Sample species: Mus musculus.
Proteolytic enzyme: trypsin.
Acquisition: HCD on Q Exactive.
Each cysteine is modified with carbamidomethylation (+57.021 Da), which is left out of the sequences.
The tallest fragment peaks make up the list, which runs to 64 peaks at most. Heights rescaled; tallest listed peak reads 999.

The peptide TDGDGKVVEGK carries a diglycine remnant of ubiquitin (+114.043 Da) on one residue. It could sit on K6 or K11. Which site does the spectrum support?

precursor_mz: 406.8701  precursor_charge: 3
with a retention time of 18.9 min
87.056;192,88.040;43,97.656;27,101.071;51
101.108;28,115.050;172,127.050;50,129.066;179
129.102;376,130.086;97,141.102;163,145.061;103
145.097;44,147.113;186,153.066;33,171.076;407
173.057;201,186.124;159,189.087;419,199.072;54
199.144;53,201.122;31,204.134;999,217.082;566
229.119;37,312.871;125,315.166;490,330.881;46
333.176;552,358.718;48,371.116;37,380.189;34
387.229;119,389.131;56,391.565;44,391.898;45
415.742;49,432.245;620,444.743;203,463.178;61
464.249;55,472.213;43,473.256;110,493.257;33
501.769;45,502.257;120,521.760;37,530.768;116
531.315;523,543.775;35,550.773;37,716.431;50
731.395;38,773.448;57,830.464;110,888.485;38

For y2 at 204.134, y3 at 333.176 and y4 at 432.245, K6 gives a match and placement on K11 gives none. The site is K6, and the peptide is written TDGDGK(gg)VVEGK.

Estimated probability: 0.99
Fragment ions:
- 204.13: y2
- 432.25: y4
- 217.08: b2
- 333.18: y3
- 531.32: y5
- 315.17: y3-H2O
- 189.09: a2
- 129.10: y1-H2O
- 173.06: internal DG
- 147.11: y1
- 186.12: y2-H2O
- 387.23: y6 2+
- 473.26: y8 2+
- 145.06: internal DG-CO
- 130.09: y1-NH3
- 773.45: y6
- 389.13: b4
- 464.25: y8-H2O 2+
- 199.07: b2-H2O
- 199.14: internal VV
- 415.74: y7 2+
- 501.77: y9 2+
- 88.04: immonium D
- 472.21: internal GDGK(gg)
- 371.12: b4-H2O
- 229.12: internal VE
- 201.12: internal VE-CO
- 101.11: immonium K